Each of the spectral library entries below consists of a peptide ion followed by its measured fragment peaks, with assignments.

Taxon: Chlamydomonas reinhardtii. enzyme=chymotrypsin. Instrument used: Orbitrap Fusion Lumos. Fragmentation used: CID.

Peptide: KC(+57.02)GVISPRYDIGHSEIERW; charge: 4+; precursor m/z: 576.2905
[240.171,51],[300.154,25],
[317.127,26] C(+57.02)GV internal,[386.206,26],
[423.233,38],[458.921,27],
[459.590,24],[478.269,28],
[478.732,62] y7^2+,[485.922,108],
[490.242,41] y3,[493.260,24],
[494.272,118],[494.979,42],
[495.254,112] b13^3+,[499.254,36],
[503.276,26],[504.727,48],
[508.245,26],[514.253,31],
[515.754,37],[520.277,49],
[524.265,114] b14^3+,[525.518,73],
[526.798,45],[529.771,48],
[530.021,96],[531.241,28],
[531.748,70],[540.245,380],
[541.287,23],[552.278,24],
[553.788,24],[554.780,114] y9-18^2+,
[555.600,23],[556.264,26],
[559.289,51],[561.272,54],
[562.334,62],[563.786,236] y9^2+,
[566.778,37],[567.275,150] b15^3+,
[567.531,227],[567.781,318],
[568.297,24],[569.616,79],
[570.319,25],[571.788,122] p-18^4+,
[572.037,227] p-17^4+,[572.286,132] p-17^4+ M+1,
[580.284,44] b10-17^2+,[588.795,229] b10^2+,
[603.326,95] y4,[608.342,82],
[630.321,37],[645.335,27] b6,
[653.319,53],[665.334,26] b12-17^2+,
[665.852,111],[666.004,23],
[668.422,54],[672.010,140] y17^3+,
[673.849,113] b12^2+,[679.317,26],
[679.653,151],[687.880,53],
[700.356,36],[703.874,33],
[706.687,32],[707.419,101],
[715.391,145],[719.349,215],
[723.400,25],[723.847,25],
[724.352,33],[725.353,674] y18^3+,
[725.687,999] y18^3+ M+1,[732.368,79] y5,
[733.872,50],[742.377,75] b13^2+,
[770.905,29],[779.910,708],
[788.377,27],[790.927,49],
[797.874,36],[798.370,39],
[819.399,206] y6,[840.353,55],
[845.462,24],[872.925,31] y14^2+,
[888.468,25],[911.393,215],
[929.467,34] y15^2+,[938.446,26] y7-18,
[952.508,34],[965.441,114],
[970.520,47],[997.495,24],
[1048.490,48],[1079.484,100]
Conf.: firm